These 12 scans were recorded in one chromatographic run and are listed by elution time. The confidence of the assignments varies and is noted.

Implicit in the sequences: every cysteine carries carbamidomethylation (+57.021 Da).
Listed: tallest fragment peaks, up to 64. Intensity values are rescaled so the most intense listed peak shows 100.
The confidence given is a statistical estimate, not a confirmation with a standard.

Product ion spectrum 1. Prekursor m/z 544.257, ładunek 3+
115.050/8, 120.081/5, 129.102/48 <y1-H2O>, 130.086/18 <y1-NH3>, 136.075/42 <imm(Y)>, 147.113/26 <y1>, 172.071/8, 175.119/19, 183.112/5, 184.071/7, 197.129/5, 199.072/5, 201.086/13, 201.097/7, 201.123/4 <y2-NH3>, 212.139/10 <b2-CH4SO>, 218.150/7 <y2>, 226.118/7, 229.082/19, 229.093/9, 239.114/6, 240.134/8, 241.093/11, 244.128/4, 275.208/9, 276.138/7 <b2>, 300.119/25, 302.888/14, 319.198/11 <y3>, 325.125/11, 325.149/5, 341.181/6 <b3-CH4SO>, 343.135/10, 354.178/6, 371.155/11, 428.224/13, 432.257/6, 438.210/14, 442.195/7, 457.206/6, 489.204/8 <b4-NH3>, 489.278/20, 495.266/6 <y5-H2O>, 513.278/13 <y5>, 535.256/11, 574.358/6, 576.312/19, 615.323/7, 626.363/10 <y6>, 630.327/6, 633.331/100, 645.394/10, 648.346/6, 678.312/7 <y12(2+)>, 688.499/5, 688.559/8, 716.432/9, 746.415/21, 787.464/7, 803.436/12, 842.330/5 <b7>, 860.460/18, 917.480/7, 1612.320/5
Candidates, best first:
1) M[+15.9949]KETAENYLGHTAK and a sodium ion in place of a proton (+21.982 Da), position not fixed by the fragments (prob. 0.90)
Neutral mass: 1629.749 Da

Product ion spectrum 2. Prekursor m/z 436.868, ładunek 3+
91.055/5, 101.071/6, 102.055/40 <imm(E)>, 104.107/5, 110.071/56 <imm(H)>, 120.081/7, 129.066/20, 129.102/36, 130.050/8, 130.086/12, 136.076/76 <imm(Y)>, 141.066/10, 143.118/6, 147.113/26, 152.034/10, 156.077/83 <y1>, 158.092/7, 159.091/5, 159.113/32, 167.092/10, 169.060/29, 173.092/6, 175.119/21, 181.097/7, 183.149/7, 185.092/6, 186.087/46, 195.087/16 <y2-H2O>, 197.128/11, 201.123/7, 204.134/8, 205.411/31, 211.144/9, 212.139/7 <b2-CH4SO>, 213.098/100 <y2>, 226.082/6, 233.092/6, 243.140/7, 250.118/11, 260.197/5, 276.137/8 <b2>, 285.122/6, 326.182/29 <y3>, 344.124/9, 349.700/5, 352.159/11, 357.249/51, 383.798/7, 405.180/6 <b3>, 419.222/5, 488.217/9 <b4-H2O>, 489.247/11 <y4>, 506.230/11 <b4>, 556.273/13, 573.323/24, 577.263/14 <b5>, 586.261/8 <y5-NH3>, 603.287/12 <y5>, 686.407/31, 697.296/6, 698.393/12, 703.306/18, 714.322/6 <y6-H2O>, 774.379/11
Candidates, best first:
1) M[+15.9949]KETAENYLGH (prob. 0.99)
PTMs: oxidation on M1
Matched intensity: 44%
Neutral mass: 1307.582 Da

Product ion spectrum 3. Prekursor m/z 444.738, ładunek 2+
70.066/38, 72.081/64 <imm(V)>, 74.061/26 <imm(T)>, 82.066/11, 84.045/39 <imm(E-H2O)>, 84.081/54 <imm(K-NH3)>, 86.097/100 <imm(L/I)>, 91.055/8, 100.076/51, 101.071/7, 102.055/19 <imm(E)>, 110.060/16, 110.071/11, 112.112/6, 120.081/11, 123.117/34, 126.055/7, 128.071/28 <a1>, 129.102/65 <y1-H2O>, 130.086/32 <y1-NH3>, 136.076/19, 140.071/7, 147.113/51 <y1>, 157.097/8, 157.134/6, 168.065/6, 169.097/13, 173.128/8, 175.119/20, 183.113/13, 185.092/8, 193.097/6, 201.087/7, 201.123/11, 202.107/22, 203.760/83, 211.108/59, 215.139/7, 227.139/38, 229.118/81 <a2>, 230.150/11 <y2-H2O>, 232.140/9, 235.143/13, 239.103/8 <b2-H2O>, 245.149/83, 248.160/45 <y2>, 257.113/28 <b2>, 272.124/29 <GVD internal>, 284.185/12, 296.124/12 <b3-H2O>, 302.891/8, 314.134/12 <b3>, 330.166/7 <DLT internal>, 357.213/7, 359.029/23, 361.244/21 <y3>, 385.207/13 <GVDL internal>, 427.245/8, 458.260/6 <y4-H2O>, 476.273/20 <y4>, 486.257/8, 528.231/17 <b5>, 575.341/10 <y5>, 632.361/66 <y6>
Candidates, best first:
1) [+26.0157]-ETGVDLTK (prob. 0.85)
PTMs: an acetaldehyde adduct on the N-terminus
Matched intensity: 55%
Neutral mass: 887.461 Da

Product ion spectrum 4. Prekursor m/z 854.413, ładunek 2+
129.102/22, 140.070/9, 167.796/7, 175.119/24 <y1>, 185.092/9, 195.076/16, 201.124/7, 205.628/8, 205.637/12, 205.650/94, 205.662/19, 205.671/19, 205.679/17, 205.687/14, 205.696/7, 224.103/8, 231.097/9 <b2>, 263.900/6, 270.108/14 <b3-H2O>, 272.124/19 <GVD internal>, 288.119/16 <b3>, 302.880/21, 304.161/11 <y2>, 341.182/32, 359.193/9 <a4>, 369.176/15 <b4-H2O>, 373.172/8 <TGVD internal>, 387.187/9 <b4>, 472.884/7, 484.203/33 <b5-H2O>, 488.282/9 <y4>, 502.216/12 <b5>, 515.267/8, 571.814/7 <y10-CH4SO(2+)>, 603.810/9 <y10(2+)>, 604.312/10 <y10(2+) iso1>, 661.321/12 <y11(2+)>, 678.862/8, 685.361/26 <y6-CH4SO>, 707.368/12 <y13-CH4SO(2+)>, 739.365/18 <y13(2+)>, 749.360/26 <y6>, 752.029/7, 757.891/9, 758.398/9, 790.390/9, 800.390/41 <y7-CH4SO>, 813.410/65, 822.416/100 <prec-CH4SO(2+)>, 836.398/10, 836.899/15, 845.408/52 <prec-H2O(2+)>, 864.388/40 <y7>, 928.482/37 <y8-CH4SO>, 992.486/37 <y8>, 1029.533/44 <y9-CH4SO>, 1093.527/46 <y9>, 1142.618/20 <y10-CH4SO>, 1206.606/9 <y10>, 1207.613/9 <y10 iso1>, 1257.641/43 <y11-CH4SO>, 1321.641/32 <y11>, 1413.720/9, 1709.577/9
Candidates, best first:
1) ETGVDLTKDNM[+15.9949]ALQ[+0.9840]R (prob. 0.99)
PTMs: oxidation on M11 and deamidation on Q14
Matched intensity: 63%
Neutral mass: 1706.811 Da

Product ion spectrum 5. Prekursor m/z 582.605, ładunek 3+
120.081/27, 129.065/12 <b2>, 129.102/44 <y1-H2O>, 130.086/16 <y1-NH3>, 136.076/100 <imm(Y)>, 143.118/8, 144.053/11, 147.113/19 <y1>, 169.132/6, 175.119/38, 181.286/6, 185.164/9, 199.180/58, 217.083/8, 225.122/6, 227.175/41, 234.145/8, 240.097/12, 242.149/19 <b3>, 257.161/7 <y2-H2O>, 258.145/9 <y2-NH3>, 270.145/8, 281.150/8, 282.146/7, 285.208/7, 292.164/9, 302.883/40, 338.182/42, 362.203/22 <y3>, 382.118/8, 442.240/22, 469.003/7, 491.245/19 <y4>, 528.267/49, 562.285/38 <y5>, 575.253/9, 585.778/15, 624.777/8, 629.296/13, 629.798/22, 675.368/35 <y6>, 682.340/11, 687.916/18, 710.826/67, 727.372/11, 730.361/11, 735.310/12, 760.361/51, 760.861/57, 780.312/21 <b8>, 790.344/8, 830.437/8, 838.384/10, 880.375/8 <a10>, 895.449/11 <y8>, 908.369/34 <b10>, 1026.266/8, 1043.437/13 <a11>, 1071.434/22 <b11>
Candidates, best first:
1) AGLEQGSDAGYLAESQK with a sodium ion in place of a proton (+21.982 Da); the site is not settled (prob. 0.90)
Neutral mass: 1744.793 Da

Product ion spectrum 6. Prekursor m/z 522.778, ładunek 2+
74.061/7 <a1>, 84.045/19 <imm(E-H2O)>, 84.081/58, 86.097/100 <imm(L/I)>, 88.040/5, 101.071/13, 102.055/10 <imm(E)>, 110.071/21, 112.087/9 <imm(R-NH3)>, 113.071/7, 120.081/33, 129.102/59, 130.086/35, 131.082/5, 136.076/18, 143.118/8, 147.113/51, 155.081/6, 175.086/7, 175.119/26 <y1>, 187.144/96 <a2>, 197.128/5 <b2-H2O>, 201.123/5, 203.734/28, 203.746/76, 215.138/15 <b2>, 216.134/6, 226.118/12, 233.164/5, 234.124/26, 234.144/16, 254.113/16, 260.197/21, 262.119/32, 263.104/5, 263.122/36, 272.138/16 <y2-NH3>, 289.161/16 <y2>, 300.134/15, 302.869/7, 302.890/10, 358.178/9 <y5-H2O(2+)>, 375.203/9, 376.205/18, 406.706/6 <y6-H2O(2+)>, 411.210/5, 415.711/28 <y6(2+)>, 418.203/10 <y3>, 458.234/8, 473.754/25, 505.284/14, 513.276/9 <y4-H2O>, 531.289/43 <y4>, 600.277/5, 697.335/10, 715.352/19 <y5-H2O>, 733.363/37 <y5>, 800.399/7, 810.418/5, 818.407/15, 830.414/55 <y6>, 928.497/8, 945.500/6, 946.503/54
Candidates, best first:
1) TIPW[+15.9949]LENR (prob. 0.75)
Neutral mass: 1043.541 Da

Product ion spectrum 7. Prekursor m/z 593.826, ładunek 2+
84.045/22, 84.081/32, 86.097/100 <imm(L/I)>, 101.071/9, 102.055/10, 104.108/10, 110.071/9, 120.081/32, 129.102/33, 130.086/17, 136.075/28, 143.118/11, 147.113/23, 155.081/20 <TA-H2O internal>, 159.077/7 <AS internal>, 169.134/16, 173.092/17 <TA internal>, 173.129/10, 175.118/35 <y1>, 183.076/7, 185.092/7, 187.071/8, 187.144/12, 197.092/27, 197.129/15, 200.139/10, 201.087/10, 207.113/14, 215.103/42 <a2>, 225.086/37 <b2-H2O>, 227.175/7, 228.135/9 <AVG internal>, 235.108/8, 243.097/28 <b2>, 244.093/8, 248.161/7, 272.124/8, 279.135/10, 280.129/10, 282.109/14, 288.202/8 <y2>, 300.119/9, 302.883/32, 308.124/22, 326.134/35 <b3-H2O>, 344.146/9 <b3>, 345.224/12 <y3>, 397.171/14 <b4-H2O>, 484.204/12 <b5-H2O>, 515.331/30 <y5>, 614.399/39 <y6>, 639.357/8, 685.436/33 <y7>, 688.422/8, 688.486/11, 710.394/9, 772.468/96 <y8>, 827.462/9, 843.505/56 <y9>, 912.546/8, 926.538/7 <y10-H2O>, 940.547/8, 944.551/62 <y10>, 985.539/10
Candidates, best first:
1) [+26.0157]-DTTASAVAVGLR (prob. 0.85)
PTMs: an acetaldehyde adduct on the N-terminus
Matched intensity: 55%
Neutral mass: 1185.637 Da

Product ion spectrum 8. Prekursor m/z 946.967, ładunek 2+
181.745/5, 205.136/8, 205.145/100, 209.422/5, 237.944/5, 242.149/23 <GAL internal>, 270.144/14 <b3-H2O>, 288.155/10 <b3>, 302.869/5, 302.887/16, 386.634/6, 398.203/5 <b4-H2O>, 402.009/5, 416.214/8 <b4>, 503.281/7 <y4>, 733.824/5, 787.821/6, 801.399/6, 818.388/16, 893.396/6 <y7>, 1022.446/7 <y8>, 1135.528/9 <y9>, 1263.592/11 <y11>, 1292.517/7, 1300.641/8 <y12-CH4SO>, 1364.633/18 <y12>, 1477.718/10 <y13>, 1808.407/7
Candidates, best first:
1) SSIQITGALEDQM[+15.9949]N[+0.9840]QLK (prob. 0.50)
2) SSIQITGALEDQM[+15.9949]NQ[+0.9840]LK (prob. 0.40)
Positional isomers that this scan does not fully resolve.
Neutral mass: 1891.919 Da

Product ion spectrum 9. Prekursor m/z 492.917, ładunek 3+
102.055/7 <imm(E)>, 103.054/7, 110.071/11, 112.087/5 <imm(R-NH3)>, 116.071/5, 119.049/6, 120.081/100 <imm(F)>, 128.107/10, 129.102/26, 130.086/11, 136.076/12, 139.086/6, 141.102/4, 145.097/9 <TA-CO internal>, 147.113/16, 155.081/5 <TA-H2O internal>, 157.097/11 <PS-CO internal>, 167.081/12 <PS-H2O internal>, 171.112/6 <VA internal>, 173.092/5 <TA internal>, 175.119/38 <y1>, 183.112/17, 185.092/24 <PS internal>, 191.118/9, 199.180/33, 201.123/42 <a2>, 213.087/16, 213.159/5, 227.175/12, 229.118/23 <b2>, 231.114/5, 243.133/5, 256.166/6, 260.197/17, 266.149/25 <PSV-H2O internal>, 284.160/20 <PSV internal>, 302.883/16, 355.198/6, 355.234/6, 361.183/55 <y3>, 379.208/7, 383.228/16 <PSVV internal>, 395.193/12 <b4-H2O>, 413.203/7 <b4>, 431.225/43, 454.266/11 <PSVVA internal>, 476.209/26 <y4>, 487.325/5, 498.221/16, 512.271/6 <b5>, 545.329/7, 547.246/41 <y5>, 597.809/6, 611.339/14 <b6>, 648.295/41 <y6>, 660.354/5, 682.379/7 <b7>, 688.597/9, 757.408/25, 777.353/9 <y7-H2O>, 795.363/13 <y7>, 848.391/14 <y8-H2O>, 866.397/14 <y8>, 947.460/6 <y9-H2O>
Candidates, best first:
1) [+26.0157]-TTPSVVAFTADGER (prob. 0.80)
Neutral mass: 1475.729 Da

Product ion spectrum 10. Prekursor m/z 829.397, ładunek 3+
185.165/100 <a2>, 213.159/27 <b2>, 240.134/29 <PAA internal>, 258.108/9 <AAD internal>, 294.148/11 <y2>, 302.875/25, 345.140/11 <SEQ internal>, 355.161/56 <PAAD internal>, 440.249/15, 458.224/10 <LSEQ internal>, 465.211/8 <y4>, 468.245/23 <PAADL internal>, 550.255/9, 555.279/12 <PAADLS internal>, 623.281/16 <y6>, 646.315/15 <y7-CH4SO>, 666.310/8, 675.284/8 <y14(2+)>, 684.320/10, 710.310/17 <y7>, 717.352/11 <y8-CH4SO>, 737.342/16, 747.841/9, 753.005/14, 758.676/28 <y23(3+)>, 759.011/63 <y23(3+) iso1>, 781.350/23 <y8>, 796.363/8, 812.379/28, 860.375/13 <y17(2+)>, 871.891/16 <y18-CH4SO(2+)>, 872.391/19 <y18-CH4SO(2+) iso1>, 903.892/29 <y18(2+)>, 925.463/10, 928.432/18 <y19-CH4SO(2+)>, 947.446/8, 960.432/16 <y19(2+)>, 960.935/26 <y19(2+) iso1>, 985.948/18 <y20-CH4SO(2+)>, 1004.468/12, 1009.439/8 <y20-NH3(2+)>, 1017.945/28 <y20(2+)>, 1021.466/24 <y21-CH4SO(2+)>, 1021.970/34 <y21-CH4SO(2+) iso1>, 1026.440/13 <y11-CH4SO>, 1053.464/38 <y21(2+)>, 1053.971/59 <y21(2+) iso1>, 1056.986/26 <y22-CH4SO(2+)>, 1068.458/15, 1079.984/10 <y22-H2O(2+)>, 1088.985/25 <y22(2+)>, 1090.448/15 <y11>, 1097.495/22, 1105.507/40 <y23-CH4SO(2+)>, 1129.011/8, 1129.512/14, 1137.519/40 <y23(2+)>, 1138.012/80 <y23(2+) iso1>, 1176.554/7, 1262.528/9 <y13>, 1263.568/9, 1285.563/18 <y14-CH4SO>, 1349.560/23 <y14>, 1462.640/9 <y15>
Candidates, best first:
1) VIPAADLSEQISTAGTEASGTGNM[+15.9949]K + a sodium ion in place of a proton (+21.982 Da) (site open) (prob. 0.90)
Neutral mass: 2485.169 Da

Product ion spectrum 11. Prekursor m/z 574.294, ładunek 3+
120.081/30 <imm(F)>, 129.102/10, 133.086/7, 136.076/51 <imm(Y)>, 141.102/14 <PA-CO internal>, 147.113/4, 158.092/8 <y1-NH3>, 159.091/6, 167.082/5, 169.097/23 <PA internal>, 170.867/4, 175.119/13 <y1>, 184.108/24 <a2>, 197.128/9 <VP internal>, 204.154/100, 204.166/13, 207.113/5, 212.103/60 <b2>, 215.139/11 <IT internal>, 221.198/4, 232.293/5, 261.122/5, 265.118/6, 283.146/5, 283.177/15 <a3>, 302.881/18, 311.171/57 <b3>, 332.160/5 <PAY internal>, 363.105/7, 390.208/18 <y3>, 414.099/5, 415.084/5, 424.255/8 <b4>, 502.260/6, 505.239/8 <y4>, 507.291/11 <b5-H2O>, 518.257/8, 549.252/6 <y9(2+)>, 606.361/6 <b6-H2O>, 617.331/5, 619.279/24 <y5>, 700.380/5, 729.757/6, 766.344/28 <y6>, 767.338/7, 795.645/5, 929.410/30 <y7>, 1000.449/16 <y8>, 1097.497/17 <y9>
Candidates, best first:
1) [+26.0157]-NAVITVPAYFNDSQR (prob. 0.85)
PTMs: an acetaldehyde adduct on the N-terminus
Matched intensity: 66%
Neutral mass: 1719.860 Da

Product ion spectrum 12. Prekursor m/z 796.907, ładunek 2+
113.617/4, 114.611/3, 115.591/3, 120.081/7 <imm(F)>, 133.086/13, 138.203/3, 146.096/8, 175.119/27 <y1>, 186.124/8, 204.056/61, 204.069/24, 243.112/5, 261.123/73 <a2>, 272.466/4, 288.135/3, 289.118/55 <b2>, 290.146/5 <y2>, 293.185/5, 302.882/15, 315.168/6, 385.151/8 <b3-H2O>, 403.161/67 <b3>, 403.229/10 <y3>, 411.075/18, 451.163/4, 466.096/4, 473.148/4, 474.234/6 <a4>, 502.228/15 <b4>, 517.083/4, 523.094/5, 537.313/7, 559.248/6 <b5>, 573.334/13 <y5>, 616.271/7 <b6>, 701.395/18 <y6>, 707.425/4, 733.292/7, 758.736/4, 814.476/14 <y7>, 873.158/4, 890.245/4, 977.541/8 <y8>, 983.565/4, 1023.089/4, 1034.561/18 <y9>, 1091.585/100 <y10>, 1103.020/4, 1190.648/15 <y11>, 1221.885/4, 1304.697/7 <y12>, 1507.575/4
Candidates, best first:
1) [+26.0157]-DFNVGGYIQAVLDR (prob. 0.85)
PTMs: an acetaldehyde adduct on the N-terminus
Matched intensity: 65%
Neutral mass: 1591.799 Da

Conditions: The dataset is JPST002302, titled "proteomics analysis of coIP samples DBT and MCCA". Source species: Mus musculus. Sample conditions: treatment: IgG control pull-down. Cleaved with trypsin. MS2 spectra: HCD, acquired on Q Exactive.